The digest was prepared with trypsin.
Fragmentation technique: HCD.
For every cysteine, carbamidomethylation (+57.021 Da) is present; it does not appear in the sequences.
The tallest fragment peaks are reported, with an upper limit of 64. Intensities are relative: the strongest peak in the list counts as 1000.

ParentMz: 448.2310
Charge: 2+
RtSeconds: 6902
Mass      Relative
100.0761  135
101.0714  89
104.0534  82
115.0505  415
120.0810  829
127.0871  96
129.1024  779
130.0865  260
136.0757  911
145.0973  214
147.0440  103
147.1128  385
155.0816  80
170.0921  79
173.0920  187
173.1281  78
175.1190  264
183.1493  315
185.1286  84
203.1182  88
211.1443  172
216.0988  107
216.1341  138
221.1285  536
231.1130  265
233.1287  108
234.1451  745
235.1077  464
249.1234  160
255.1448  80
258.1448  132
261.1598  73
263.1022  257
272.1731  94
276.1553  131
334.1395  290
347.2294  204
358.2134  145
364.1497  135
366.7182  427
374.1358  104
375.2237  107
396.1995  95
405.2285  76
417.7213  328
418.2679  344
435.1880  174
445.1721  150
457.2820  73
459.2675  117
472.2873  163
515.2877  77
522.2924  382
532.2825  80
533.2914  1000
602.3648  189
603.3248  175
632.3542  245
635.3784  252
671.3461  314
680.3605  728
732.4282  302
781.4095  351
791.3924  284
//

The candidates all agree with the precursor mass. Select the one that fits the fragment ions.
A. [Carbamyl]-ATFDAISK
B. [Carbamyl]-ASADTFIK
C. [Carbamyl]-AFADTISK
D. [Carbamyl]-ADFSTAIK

Pick A, [Carbamyl]-ATFDAISK. The matched b and y ions number 9 for A, 3 for B, 5 for C and 3 for D.

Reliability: 99%
Fragment matches:
115.0505: b1
120.0810: immonium F
129.1024: y1-H2O
130.0865: y1-NH3
147.1128: y1
216.0988: b2
216.1341: y2-H2O
234.1451: y2
258.1448: y5-H2O++
334.1395: internal-FDA
347.2294: y3
364.1497: internal-TFD
418.2679: y4
435.1880: internal-TFDA
515.2877: y5-H2O
533.2914: y5
680.3605: y6
781.4095: y7